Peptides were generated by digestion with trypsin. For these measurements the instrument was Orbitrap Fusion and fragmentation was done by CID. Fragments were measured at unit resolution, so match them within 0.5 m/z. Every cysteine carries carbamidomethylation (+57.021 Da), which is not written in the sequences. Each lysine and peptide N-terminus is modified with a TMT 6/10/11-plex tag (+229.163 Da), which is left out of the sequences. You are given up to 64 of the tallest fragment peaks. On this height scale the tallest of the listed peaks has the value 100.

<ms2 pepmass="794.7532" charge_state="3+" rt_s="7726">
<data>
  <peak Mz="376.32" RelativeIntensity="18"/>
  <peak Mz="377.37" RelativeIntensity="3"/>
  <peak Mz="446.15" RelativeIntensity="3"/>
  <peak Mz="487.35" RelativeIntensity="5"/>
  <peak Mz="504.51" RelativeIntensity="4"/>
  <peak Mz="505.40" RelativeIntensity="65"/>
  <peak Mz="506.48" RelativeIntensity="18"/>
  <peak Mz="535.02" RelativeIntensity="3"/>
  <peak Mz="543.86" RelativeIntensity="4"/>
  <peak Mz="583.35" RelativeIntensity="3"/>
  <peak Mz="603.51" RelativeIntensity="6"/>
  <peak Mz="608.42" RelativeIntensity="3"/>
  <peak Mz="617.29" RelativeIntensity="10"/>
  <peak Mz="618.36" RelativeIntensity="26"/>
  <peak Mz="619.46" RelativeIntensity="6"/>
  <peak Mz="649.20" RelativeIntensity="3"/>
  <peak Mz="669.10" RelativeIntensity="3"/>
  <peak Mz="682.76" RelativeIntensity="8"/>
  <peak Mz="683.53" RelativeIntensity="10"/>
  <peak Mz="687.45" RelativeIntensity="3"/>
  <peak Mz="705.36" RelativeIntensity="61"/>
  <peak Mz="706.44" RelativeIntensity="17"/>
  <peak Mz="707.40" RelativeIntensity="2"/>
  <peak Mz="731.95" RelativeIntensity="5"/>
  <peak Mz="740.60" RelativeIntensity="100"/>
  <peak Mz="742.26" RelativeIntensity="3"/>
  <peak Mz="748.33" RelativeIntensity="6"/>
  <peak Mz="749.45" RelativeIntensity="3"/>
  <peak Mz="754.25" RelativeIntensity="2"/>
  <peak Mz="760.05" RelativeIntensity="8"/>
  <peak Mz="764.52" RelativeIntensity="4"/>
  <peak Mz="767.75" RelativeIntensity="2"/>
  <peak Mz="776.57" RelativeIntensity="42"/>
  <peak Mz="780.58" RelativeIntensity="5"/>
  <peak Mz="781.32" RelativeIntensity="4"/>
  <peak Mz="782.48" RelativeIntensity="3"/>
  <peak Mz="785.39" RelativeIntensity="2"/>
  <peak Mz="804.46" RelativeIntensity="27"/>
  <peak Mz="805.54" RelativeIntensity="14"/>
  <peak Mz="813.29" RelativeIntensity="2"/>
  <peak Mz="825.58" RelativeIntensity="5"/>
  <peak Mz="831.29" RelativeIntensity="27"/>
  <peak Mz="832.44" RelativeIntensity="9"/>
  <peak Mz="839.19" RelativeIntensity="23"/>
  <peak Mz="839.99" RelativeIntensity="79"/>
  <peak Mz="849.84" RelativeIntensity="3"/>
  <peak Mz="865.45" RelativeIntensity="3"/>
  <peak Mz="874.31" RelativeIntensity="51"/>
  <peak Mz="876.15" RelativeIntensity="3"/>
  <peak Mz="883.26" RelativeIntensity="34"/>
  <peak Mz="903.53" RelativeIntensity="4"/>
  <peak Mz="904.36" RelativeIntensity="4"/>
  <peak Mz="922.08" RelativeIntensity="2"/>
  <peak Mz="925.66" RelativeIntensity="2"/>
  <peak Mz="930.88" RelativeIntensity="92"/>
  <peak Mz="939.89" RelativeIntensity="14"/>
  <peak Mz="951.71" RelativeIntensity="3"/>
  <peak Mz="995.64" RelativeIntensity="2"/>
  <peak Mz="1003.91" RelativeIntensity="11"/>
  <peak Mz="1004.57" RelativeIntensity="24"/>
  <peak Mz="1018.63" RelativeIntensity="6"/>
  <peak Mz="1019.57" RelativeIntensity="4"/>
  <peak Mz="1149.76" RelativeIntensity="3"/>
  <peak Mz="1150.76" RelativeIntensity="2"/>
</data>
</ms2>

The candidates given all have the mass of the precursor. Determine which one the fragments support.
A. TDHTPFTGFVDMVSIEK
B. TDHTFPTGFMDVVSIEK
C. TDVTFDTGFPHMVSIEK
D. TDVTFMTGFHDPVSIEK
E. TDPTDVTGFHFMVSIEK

TDHTFPTGFMDVVSIEK, option B.

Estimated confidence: 99%
Labelled peaks: 376.32 y1, 377.37 y1 13C, 446.15 b2, 487.35 y2-H2O, 505.40 y2, 506.48 y2 13C, 543.86 b8^2+, 583.35 b3, 617.29 b9^2+, 618.36 y3, 619.46 y3 13C, 682.76 b10^2+, 687.45 y4-H2O, 705.36 y4, 706.44 y4 13C, 740.60 b11^2+, 776.57 y12^2+, 804.46 y5, 805.54 y5 13C, 831.29 b5, 832.44 b5 13C, 839.19 b13^2+, 883.26 b14^2+, 903.53 y6, 939.89 b15^2+, 1003.91 b16^2+, 1018.63 y7, 1019.57 y7 13C, 1149.76 y8, 1150.76 y8 13C